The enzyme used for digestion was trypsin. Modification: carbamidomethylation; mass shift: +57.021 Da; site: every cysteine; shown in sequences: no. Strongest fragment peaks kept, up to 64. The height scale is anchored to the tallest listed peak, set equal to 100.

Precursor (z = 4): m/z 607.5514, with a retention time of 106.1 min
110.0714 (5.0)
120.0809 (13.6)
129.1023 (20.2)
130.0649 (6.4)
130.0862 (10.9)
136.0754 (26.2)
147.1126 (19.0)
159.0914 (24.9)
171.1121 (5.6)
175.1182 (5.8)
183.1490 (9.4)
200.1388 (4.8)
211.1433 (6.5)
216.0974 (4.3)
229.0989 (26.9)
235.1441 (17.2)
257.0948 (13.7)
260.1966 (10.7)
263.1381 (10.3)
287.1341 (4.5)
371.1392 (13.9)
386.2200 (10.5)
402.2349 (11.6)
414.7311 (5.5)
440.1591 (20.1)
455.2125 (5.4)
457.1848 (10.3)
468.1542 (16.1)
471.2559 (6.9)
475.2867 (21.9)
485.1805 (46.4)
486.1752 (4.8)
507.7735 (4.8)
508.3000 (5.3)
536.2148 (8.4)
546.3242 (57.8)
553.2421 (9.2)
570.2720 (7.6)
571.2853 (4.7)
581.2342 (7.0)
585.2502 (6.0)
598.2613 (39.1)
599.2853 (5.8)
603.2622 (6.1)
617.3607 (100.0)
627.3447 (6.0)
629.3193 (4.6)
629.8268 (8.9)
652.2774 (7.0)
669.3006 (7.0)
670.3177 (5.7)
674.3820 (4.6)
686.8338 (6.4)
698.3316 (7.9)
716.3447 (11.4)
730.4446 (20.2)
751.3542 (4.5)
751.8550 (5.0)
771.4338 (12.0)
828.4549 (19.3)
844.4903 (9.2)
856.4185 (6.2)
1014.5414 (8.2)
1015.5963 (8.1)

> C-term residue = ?
K = lysine.

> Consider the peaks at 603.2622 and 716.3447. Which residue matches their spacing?
Gap of 113.0825 observed, consistent with residue mass 113.0841 for leucine or isoleucine (L/I).

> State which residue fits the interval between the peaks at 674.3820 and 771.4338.
They sit 97.0518 apart, and that matches proline (P) (residue mass 97.0528).

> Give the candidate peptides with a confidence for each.
DKEETLPLEDGWWGPGSKPSAK
Probability: 99%
Other contenders: nothing close

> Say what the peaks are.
{"y1": 147.1126, "y4": 402.2349, "y6": 617.3607, "y7": 674.3820, "y8": 771.4338, "y8(2+)": 386.2200, "y9": 828.4549, "y9(2+)": 414.7311, "y10": 1014.5414, "y10(2+)": 507.7735, "y12(2+)": 629.3193, "y13(2+)": 686.8338, "y14(2+)": 751.3542, "y16(2+)": 856.4185, "y16(3+)": 571.2853, "b5": 603.2622, "b6": 716.3447, "y1-18": 129.1023, "y1-17": 130.0862, "y2-18": 200.1388, "b5-18": 585.2502, "b6-18": 698.3316, "int(PLED)": 455.2125, "imm. W": 159.0914, "y14(2+) 13C": 751.8550}

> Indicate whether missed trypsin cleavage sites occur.
The sequence shows 1: after K2.

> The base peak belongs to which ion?
The ion y6 accounts for m/z 617.3607: the last 6 residues (SKPSAK), charge 1+.

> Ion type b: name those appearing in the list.
b5 and b6.

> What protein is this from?
Epoxide hydrolase 1 (Ephx1, Q9D379), residues 22 to 43.